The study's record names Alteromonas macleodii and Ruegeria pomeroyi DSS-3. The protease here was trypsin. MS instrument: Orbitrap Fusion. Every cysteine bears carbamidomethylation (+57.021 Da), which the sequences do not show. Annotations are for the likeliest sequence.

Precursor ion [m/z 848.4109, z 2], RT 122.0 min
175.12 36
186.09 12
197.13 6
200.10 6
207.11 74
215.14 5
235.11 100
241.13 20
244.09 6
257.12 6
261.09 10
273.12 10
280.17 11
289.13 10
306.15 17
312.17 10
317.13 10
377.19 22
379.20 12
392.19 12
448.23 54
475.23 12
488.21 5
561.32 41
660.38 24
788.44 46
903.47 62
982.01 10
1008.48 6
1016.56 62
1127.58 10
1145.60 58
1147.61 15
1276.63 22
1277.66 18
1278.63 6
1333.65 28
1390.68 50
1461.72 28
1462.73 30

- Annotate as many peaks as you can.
  175.12 -> y1; 306.15 -> y2; 377.19 -> y3; 448.23 -> y4; 561.32 -> y5; 660.38 -> y6; 788.44 -> y7; 903.47 -> y8; 1016.56 -> y9; 1145.60 -> y10; 1276.63 -> y11; 1333.65 -> y12; 1461.72 -> y14; 235.11 -> b2; 1390.68 -> b14; 289.13 -> y2-NH3; 1127.58 -> y10-H2O; 207.11 -> a2; 186.09 -> int AGG; 200.10 -> int AAG; 244.09 -> int DQ; 257.12 -> int AAGG; 261.09 -> int ME; 317.13 -> int AGGM; 1462.73 -> y14 isotope

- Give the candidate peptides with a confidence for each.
  YAAGGMELDQVIAAMR (0.99)

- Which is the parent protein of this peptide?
  PAN domain protein (SPO0133, Q5LWT4, Ruegeria pomeroyi), residues 139 to 154.

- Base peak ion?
  m/z: 235.11 | Ion: b2 | Description: the first 2 residues (YA), charge 1+

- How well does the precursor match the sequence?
  From the calculated m/z, 848.4133, an error of -2.8 ppm follows.

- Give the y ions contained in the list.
  y1, y2, y3, y4, y5, y6, y7, y8, y9, y10, y11, y12 and y14.